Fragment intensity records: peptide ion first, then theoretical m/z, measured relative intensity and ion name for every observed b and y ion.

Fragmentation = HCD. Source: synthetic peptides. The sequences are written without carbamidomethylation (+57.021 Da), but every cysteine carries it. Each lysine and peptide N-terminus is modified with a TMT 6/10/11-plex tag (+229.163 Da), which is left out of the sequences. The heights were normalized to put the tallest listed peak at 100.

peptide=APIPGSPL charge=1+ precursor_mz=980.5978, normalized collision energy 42
• mz = 229.155; relInt = 69; id = y2+
• mz = 301.207; relInt = 100; id = b1+
• mz = 316.187; relInt = 7; id = y3+
• mz = 398.260; relInt = 58; id = b2+
• mz = 470.261; relInt = 7; id = y5+
• mz = 511.344; relInt = 20; id = b3+
• mz = 665.418; relInt = 3; id = b5+

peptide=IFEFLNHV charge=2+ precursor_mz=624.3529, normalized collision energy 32
• mz = 255.145; relInt = 61; id = y2+
• mz = 343.254; relInt = 31; id = b1+
• mz = 369.188; relInt = 16; id = y3+
• mz = 482.272; relInt = 3; id = y4+
• mz = 490.323; relInt = 6; id = b2+
• mz = 565.813; relInt = 35; id = b7++
• mz = 619.365; relInt = 32; id = b3+
• mz = 629.341; relInt = 4; id = y5+
• mz = 766.434; relInt = 50; id = b4+
• mz = 879.518; relInt = 54; id = b5+
• mz = 993.561; relInt = 100; id = b6+

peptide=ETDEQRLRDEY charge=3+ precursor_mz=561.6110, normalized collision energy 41
• mz = 182.081; relInt = 20; id = y1+
• mz = 359.213; relInt = 22; id = b1+
• mz = 460.260; relInt = 19; id = b2+
• mz = 490.251; relInt = 17; id = y7++
• mz = 494.749; relInt = 9; id = b6++
• mz = 551.291; relInt = 3; id = b7++
• mz = 554.773; relInt = 13; id = y8++
• mz = 575.287; relInt = 100; id = b3+
• mz = 582.252; relInt = 7; id = y4+
• mz = 629.341; relInt = 2; id = b8++
• mz = 662.810; relInt = 8; id = y10++
• mz = 695.336; relInt = 18; id = y5+
• mz = 704.330; relInt = 27; id = b4+
• mz = 832.389; relInt = 4; id = b5+
• mz = 1101.574; relInt = 2; id = b7+

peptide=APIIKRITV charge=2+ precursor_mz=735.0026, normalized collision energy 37
• mz = 301.207; relInt = 100; id = b1+
• mz = 398.260; relInt = 4; id = b2+
• mz = 488.319; relInt = 5; id = y4+
• mz = 491.347; relInt = 3; id = b5++
• mz = 511.344; relInt = 7; id = b3+
• mz = 569.397; relInt = 21; id = b6++
• mz = 584.903; relInt = 45; id = y8++
• mz = 624.428; relInt = 6; id = b4+
• mz = 625.939; relInt = 9; id = b7++
• mz = 676.463; relInt = 11; id = b8++
• mz = 845.577; relInt = 5; id = y5+
• mz = 958.661; relInt = 5; id = y6+
• mz = 1071.745; relInt = 4; id = y7+
• mz = 1168.798; relInt = 82; id = y8+

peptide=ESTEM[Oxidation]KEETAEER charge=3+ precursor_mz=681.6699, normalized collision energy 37
• mz = 175.119; relInt = 62; id = y1+
• mz = 304.162; relInt = 100; id = y2+
• mz = 359.213; relInt = 19; id = b1+
• mz = 433.204; relInt = 4; id = y3+
• mz = 446.245; relInt = 6; id = b2+
• mz = 504.241; relInt = 7; id = y4+
• mz = 547.292; relInt = 8; id = b3+
• mz = 590.818; relInt = 5; id = b6++
• mz = 605.289; relInt = 18; id = y5+
• mz = 610.820; relInt = 13; id = y8++
• mz = 655.339; relInt = 9; id = b7++
• mz = 676.335; relInt = 25; id = b4+
• mz = 684.337; relInt = 5; id = y9++
• mz = 719.860; relInt = 11; id = b8++
• mz = 734.332; relInt = 12; id = y6+
• mz = 770.384; relInt = 8; id = b9++
• mz = 805.903; relInt = 9; id = b10++
• mz = 842.898; relInt = 3; id = y12++
• mz = 863.374; relInt = 10; id = y7+
• mz = 870.424; relInt = 20; id = b11++
• mz = 934.945; relInt = 13; id = b12++

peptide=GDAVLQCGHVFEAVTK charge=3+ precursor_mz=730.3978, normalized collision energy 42
• mz = 287.192; relInt = 3; id = b1+
• mz = 376.276; relInt = 40; id = y1+
• mz = 402.219; relInt = 32; id = b2+
• mz = 473.256; relInt = 45; id = b3+
• mz = 477.323; relInt = 53; id = y2+
• mz = 572.324; relInt = 100; id = b4+
• mz = 576.392; relInt = 20; id = y3+
• mz = 584.293; relInt = 22; id = b9++
• mz = 633.827; relInt = 5; id = b10++
• mz = 647.429; relInt = 22; id = y4+
• mz = 685.408; relInt = 52; id = b5+
• mz = 707.361; relInt = 2; id = b11++
• mz = 771.882; relInt = 2; id = b12++
• mz = 776.472; relInt = 12; id = y5+
• mz = 813.467; relInt = 29; id = b6+
• mz = 923.540; relInt = 20; id = y6+
• mz = 973.497; relInt = 11; id = b7+
• mz = 1022.608; relInt = 5; id = y7+
• mz = 1030.519; relInt = 24; id = b8+
• mz = 1167.578; relInt = 1; id = b9+

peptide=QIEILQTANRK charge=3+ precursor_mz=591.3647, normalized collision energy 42
• mz = 266.692; relInt = 3; id = y2++
• mz = 323.714; relInt = 3; id = y3++
• mz = 358.229; relInt = 78; id = b1+
• mz = 359.232; relInt = 15; id = y4++
• mz = 376.276; relInt = 46; id = y1+
• mz = 409.756; relInt = 4; id = y5++
• mz = 471.313; relInt = 35; id = b2+
• mz = 473.785; relInt = 4; id = y6++
• mz = 530.327; relInt = 7; id = y7++
• mz = 532.377; relInt = 2; id = y2+
• mz = 586.869; relInt = 12; id = y8++
• mz = 600.355; relInt = 100; id = b3+
• mz = 646.420; relInt = 2; id = y3+
• mz = 651.391; relInt = 9; id = y9++
• mz = 698.909; relInt = 3; id = b10++
• mz = 707.933; relInt = 33; id = y10++
• mz = 713.440; relInt = 53; id = b4+
• mz = 717.457; relInt = 5; id = y4+
• mz = 818.505; relInt = 8; id = y5+
• mz = 826.524; relInt = 19; id = b5+
• mz = 946.563; relInt = 9; id = y6+
• mz = 954.582; relInt = 4; id = b6+
• mz = 1055.630; relInt = 1; id = b7+
• mz = 1059.647; relInt = 12; id = y7+
• mz = 1126.667; relInt = 1; id = b8+
• mz = 1172.731; relInt = 6; id = y8+
• mz = 1240.710; relInt = 3; id = b9+
• mz = 1301.774; relInt = 6; id = y9+
• mz = 1414.858; relInt = 4; id = y10+

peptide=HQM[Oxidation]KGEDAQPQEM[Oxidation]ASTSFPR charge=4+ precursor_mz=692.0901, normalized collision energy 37
• mz = 175.119; relInt = 4; id = y1+
• mz = 248.147; relInt = 3; id = b2++
• mz = 272.172; relInt = 12; id = y2+
• mz = 321.665; relInt = 1; id = b3++
• mz = 333.865; relInt = 2; id = b4+++
• mz = 352.872; relInt = 2; id = b5+++
• mz = 367.229; relInt = 8; id = b1+
• mz = 395.887; relInt = 5; id = b6+++
• mz = 419.240; relInt = 7; id = y3+
• mz = 434.229; relInt = 24; id = b7+++
• mz = 456.716; relInt = 1; id = y8++
• mz = 457.908; relInt = 15; id = b8+++
• mz = 495.288; relInt = 2; id = b2+
• mz = 500.294; relInt = 3; id = b4++
• mz = 500.594; relInt = 18; id = b9+++
• mz = 506.272; relInt = 12; id = y4+
• mz = 528.805; relInt = 2; id = b5++
• mz = 532.945; relInt = 5; id = b10+++
• mz = 575.631; relInt = 3; id = b11+++
• mz = 585.266; relInt = 2; id = y10++
• mz = 593.326; relInt = 6; id = b6++
• mz = 607.320; relInt = 18; id = y5+
• mz = 633.793; relInt = 15; id = y11++
• mz = 650.840; relInt = 36; id = b7++
• mz = 667.657; relInt = 1; id = b13+++
• mz = 686.358; relInt = 31; id = b8++
• mz = 694.352; relInt = 32; id = y6+
• mz = 750.387; relInt = 100; id = b9++
• mz = 765.389; relInt = 30; id = y7+
• mz = 798.914; relInt = 2; id = b10++
• mz = 862.943; relInt = 5; id = b11++
• mz = 912.424; relInt = 8; id = y8+
• mz = 927.464; relInt = 3; id = b12++
• mz = 1041.467; relInt = 10; id = y9+
• mz = 1169.526; relInt = 1; id = y10+
• mz = 1266.578; relInt = 2; id = y11+

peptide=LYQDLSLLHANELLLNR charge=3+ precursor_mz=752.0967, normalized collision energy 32
• mz = 175.119; relInt = 14; id = y1+
• mz = 289.162; relInt = 10; id = y2+
• mz = 343.254; relInt = 10; id = b1+
• mz = 402.246; relInt = 10; id = y3+
• mz = 506.318; relInt = 10; id = b2+
• mz = 515.330; relInt = 14; id = y4+
• mz = 540.301; relInt = 81; id = y9++
• mz = 596.844; relInt = 14; id = y10++
• mz = 628.414; relInt = 19; id = y5+
• mz = 634.376; relInt = 10; id = b3+
• mz = 653.385; relInt = 5; id = y11++
• mz = 656.877; relInt = 33; id = b9++
• mz = 692.395; relInt = 19; id = b10++
• mz = 749.403; relInt = 67; id = b4+
• mz = 753.444; relInt = 43; id = y13++
• mz = 757.457; relInt = 14; id = y6+
• mz = 813.938; relInt = 19; id = b12++
• mz = 862.487; relInt = 19; id = b5+
• mz = 870.480; relInt = 14; id = b13++
• mz = 871.500; relInt = 71; id = y7+
• mz = 927.022; relInt = 10; id = b14++
• mz = 942.537; relInt = 100; id = y8+
• mz = 949.519; relInt = 48; id = b6+
• mz = 1062.603; relInt = 52; id = b7+
• mz = 1079.596; relInt = 67; id = y9+
• mz = 1175.687; relInt = 57; id = b8+
• mz = 1192.680; relInt = 14; id = y10+

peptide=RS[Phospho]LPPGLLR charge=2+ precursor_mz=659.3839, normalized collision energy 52
• mz = 175.119; relInt = 100; id = y1+
• mz = 288.203; relInt = 8; id = y2+
• mz = 386.271; relInt = 28; id = b1+
• mz = 401.287; relInt = 2; id = y3+
• mz = 458.309; relInt = 4; id = y4+
• mz = 555.361; relInt = 16; id = y5+
• mz = 652.414; relInt = 30; id = y6+
• mz = 765.498; relInt = 11; id = y7+

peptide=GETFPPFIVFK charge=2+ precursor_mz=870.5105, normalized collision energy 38
• mz = 287.192; relInt = 16; id = b1+
• mz = 376.276; relInt = 63; id = y1+
• mz = 416.234; relInt = 61; id = b2+
• mz = 490.313; relInt = 5; id = y6++
• mz = 517.282; relInt = 100; id = b3+
• mz = 523.344; relInt = 73; id = y2+
• mz = 538.839; relInt = 36; id = y7++
• mz = 622.413; relInt = 46; id = y3+
• mz = 664.350; relInt = 100; id = b4+
• mz = 735.497; relInt = 15; id = y4+
• mz = 761.403; relInt = 11; id = b5+
• mz = 882.565; relInt = 7; id = y5+
• mz = 979.618; relInt = 23; id = y6+
• mz = 1005.524; relInt = 16; id = b7+
• mz = 1076.671; relInt = 57; id = y7+
• mz = 1118.608; relInt = 10; id = b8+
• mz = 1217.677; relInt = 6; id = b9+
• mz = 1223.739; relInt = 4; id = y8+
• mz = 1324.787; relInt = 3; id = y9+
• mz = 1364.745; relInt = 2; id = b10+